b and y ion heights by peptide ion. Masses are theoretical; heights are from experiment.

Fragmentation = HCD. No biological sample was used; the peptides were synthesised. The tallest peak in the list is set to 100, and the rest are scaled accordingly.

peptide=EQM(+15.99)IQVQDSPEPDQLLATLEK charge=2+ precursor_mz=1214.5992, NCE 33
147.11,22% [y1] 258.11,54% [b2] 389.24,53% [y3] 405.14,100% [b3] 490.29,60% [y4]
561.32,47% [y5] 646.29,26% [b5] 674.41,52% [y6] 787.49,29% [y7] 915.55,28% [y8]
1127.63,98% [y10] 1353.73,72% [y12] 1440.76,45% [y13] 1555.79,55% [y14] 1683.84,36% [y15]
1782.91,31% [y16]

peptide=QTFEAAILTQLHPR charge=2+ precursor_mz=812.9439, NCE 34
175.12,36% [y1] 230.11,24% [b2] 272.17,60% [y2] 377.18,12% [b3] 409.23,27% [y3]
506.22,7% [b4] 522.31,15% [y4] 577.26,6% [b5] 648.30,8% [b6] 650.37,18% [y5]
751.42,62% [y6] 864.51,100% [y7] 977.59,77% [y8] 1048.63,81% [y9] 1119.66,73% [y10]
1248.71,39% [y11] 1395.77,40% [y12] 1496.82,8% [y13]

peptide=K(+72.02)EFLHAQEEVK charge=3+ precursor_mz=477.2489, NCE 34
147.11,100% [y1] 246.18,68% [y2] 330.17,46% [b2] 364.19,22% [b5++] 375.22,8% [y3]
399.71,7% [b6++] 420.71,72% [y7++] 463.74,16% [b7++] 477.23,86% [b3] 504.27,16% [y4]
528.26,25% [b8++] 550.79,18% [y9++] 590.32,15% [b4] 592.78,4% [b9++] 615.31,31% [y10++]
632.33,23% [y5] 703.36,87% [y6] 727.38,18% [b5] 798.41,14% [b6] 840.42,45% [y7]
926.47,16% [b7] 953.51,9% [y8] 1055.52,17% [b8] 1184.56,15% [b9]

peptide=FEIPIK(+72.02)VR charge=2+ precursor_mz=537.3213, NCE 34
175.12,4% [y1] 274.19,2% [y2] 277.12,54% [b2] 294.20,1% [y4++] 342.72,20% [y5++]
390.20,1% [b3] 399.27,1% [y6++] 474.30,9% [y3] 587.39,7% [y4] 684.44,100% [y5]
797.52,18% [y6] 926.57,3% [y7]

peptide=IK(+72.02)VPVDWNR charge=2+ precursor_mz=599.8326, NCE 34
175.12,24% [y1] 289.16,1% [y2] 314.21,66% [b2] 393.70,7% [y6++] 413.28,8% [b3]
475.24,18% [y3] 590.27,4% [y4] 689.34,3% [y5] 786.39,100% [y6] 885.46,42% [y7]
1085.57,6% [y8]

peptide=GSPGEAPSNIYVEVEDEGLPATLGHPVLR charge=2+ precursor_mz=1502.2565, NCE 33
175.12,12% [y1] 242.11,2% [b3] 288.20,6% [y2] 299.14,29% [b4] 387.27,3% [y3]
428.18,2% [b5] 484.32,58% [y4] 499.21,7% [b6] 621.38,13% [y5] 678.40,20% [y6]
791.49,11% [y7] 797.34,3% [b9] 892.54,13% [y8] 910.43,7% [b10] 963.57,5% [y9]
1060.63,100% [y10] 1073.49,3% [b11] 1172.56,3% [b12] 1173.71,9% [y11] 1230.73,31% [y12]
1359.77,32% [y13] 1474.80,18% [y14] 1603.84,30% [y15] 1702.91,13% [y16] 1831.95,20% [y17]
1931.02,9% [y18]

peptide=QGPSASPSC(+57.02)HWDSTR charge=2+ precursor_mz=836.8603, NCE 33
175.12,100% [y1] 283.14,62% [b3] 370.17,23% [b4] 625.29,36% [b7] 744.32,19% [y13++]

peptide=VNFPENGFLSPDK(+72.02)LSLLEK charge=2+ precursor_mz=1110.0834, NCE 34
147.11,16% [y1] 214.12,93% [b2] 276.16,18% [y2] 361.19,16% [b3] 389.24,23% [y3]
458.24,2% [b4] 502.32,21% [y4] 557.82,1% [y9++] 587.28,2% [b5] 589.36,48% [y5]
601.34,2% [y10++] 701.33,4% [b6] 702.44,19% [y6] 758.35,5% [b7] 902.56,27% [y7]
905.42,5% [b8] 929.99,9% [y16++] 1003.53,5% [y17++] 1017.58,7% [y8] 1018.50,3% [b9]
1105.53,1% [b10] 1114.64,100% [y9] 1201.67,97% [y10] 1314.75,45% [y11] 1461.82,13% [y12]
1518.84,23% [y13] 1632.88,13% [y14] 1761.93,4% [y15] 1858.98,9% [y16]

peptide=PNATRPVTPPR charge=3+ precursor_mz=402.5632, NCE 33
175.12,24% [y1] 212.10,7% [b2] 272.17,6% [y2] 333.70,3% [y6++] 369.22,16% [y3]
411.75,2% [y7++] 419.23,1% [b8++] 462.27,9% [y8++] 470.27,10% [y4] 497.79,31% [y9++]
554.81,100% [y10++] 569.34,2% [y5] 666.39,32% [y6] 934.51,2% [b9]

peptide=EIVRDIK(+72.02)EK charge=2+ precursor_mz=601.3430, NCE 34
147.11,72% [y1] 243.13,16% [b2] 276.16,37% [y2] 295.18,1% [y4++] 307.17,1% [b5++]
342.20,3% [b3] 430.75,2% [y6++] 463.77,3% [b7++] 476.27,24% [y3] 480.28,9% [y7++]
498.30,9% [b4] 536.82,20% [y8++] 589.36,21% [y4] 613.33,51% [b5] 704.38,11% [y5]
726.41,45% [b6] 860.48,9% [y6] 926.53,78% [b7] 959.55,23% [y7] 1055.57,100% [b8]

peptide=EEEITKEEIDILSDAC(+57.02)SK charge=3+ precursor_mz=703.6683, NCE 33
147.11,21% [y1] 234.14,12% [y2] 259.09,12% [b2] 388.14,11% [b3] 394.18,20% [y3]
465.21,35% [y4] 561.28,11% [y10++] 580.24,18% [y5] 667.27,100% [y6] 730.36,10% [b6]
780.36,71% [y7] 859.40,7% [b7] 893.44,12% [y8] 981.95,23% [b17++] 1008.47,22% [y9]
1216.56,28% [b10]

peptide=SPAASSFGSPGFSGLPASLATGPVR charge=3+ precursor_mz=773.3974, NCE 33
175.12,16% [y1] 185.09,8% [b2] 186.12,1% [y3++] 256.13,11% [b3] 327.17,6% [b4]
414.20,2% [b5] 428.26,10% [y4] 484.78,8% [y10++] 529.31,11% [y5] 600.35,16% [y6]
705.32,4% [b8] 713.43,8% [y7] 792.35,8% [b9] 800.46,18% [y8] 871.50,9% [y9]
946.43,7% [b11] 968.55,100% [y10] 1093.49,3% [b12] 1138.66,3% [y12] 1225.69,2% [y13]
1237.55,5% [b14] 1350.63,4% [b15]